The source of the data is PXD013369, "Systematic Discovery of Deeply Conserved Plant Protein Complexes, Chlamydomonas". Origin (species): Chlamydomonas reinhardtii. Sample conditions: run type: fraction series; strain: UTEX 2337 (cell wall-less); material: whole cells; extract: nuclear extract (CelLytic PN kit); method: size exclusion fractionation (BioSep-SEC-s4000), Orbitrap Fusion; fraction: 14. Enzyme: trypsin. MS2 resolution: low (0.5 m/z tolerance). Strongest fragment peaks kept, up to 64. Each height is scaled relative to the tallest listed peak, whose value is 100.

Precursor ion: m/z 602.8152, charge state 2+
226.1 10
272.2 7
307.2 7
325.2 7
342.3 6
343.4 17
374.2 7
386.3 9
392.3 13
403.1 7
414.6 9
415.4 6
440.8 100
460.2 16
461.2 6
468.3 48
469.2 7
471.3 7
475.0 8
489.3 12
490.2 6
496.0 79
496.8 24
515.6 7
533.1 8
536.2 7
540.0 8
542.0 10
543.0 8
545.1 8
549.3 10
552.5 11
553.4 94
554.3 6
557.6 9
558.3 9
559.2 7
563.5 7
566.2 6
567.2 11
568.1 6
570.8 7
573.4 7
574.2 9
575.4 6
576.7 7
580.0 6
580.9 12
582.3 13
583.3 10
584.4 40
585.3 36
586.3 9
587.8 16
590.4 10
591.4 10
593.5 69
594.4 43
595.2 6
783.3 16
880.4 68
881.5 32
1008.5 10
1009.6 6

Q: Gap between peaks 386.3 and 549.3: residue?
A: Peak-to-peak difference 163.0; matches tyrosine (Y), residue mass 163.1.

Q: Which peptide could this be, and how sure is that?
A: VPQPPHYNPR [0.99]

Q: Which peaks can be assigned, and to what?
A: y(7)++ at 440.8; y(9)++ at 553.4; prec-H2O++ at 593.5; y(7) at 880.4; y(7) M+1 at 881.5; y(6) at 783.3; y(6)++ at 392.3; y(4) at 549.3; y(8) at 1008.5; y(3) at 386.3; b(3)-H2O at 307.2; b(3) at 325.2; y(2) at 272.2; y(8) M+1 at 1009.6

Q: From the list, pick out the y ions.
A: y2, y3, y4, y6, y7, y8 and y9.

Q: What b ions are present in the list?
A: b3.